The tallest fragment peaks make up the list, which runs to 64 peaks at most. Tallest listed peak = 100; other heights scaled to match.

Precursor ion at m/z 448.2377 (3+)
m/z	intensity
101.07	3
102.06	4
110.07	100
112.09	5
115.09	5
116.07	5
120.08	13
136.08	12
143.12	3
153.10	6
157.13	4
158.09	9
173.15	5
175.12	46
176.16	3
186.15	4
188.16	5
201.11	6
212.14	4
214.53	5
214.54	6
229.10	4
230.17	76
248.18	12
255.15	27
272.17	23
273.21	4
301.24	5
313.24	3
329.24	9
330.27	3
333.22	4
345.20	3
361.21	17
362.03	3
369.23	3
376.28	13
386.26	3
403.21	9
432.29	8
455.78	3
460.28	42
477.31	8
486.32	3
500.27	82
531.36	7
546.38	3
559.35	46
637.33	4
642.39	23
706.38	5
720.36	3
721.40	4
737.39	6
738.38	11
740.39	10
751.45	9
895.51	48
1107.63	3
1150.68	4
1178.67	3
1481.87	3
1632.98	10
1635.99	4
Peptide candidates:
1) (tmt)-MVVM(ox)HPMPR: confident, 99%
Modifications: a TMT 6/10/11-plex tag on the N-terminus and oxidation on M4 | Elemental formula: C55[13C]4H100N15[15N]O13S3 | Monoisotopic mass: 1341.6922 Da | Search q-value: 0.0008 | Observed mass: 1341.691 Da | Order not shown by the fragments: none
Assigned peaks:
  110.07 imm. H
  112.09 imm. R-17
  158.09 y1-17
  175.12 y1
  201.11 int(PM-28)
  229.10 int(PM)
  230.17 cleaved tag
  255.15 y2-17
  272.17 y2
  333.22 a1
  361.21 b1
  403.21 y3
  432.29 a2
  460.28 b2
  500.27 y4
  531.36 a3
  559.35 b3
  637.33 y5
  642.39 b4-64
  706.38 b4
  720.36 y6-64

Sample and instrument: The sample derives from Homo sapiens. Proteolysis was carried out with trypsin. Instrument for these spectra: Q Exactive HF-X. Peaks come from MaxQuant's processed lists, in which most multiply charged fragments are given as 1+.